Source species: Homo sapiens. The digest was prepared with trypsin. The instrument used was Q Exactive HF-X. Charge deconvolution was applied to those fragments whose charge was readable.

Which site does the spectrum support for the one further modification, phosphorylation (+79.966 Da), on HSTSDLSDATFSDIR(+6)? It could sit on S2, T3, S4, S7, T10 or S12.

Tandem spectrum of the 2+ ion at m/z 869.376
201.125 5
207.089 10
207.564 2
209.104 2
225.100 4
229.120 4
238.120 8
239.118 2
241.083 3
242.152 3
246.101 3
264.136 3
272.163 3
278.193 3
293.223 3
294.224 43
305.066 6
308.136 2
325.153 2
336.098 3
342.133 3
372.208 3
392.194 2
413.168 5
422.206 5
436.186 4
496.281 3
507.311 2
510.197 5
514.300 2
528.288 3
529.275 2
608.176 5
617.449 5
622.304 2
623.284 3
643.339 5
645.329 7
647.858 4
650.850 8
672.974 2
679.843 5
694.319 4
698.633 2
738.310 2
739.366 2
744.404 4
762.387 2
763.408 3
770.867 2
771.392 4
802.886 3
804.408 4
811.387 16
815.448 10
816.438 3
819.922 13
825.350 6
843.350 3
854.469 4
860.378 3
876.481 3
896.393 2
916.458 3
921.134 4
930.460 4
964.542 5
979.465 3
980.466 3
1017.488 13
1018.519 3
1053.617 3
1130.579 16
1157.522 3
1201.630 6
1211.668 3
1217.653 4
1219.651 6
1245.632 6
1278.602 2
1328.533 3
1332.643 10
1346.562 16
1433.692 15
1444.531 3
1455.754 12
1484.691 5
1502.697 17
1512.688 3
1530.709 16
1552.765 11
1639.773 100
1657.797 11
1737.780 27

The ion evidence from b2 at 305.066 and y13 at 1433.692 matches a modified S2 and not a modification on T3. Supporting ion data: b2 at 305.066, y12 at 1332.643 and y13 at 1433.692. Fit: S2, not S4. y9 at 1017.488, y10 at 1130.579 and y13 at 1433.692 will fit S2 but will not fit S7. Answer: S2 (HS(ph)TSDLSDATFSDIR(+6)).

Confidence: almost certain
Matched peaks:
207.09	b2-H3PO4
294.22	y2
305.07	b2
308.14	b3-H3PO4
413.17	b8-H3PO4^2
496.28	y4
510.20	b5-H3PO4
608.18	b5
623.28	b6-H3PO4
643.34	y5
744.40	y6
815.45	y7
825.35	b8-H3PO4
860.38	prec-H2O^2
930.46	y8
1017.49	y9
1130.58	y10
1332.64	y12
1346.56	b13-H3PO4
1433.69	y13
1444.53	b13
1502.70	y14-H3PO4